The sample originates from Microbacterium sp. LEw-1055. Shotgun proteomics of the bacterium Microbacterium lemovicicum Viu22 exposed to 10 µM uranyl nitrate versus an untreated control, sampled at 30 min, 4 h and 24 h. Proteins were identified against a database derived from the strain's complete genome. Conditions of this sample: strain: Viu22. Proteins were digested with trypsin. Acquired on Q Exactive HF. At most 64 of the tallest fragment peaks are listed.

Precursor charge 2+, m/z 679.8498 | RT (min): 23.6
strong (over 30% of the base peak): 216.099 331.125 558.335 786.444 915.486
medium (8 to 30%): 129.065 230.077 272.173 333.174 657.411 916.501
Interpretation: TNDIEEVGKTPR (99%)
Modified residues: none
Formula: C56H95N17O22
Explained intensity: 90%
Bond coverage: 7 of 11
Neutral mass: 1357.685 Da
Stretches of unproven order: T1-N2, G8-T10, P11-R12
Ion assignments: b(2) at 216.099, internal-ND at 230.077, y(2) at 272.173, b(3) at 331.125, y(5) at 558.335, y(6) at 657.411, y(7) at 786.444, y(8) at 915.486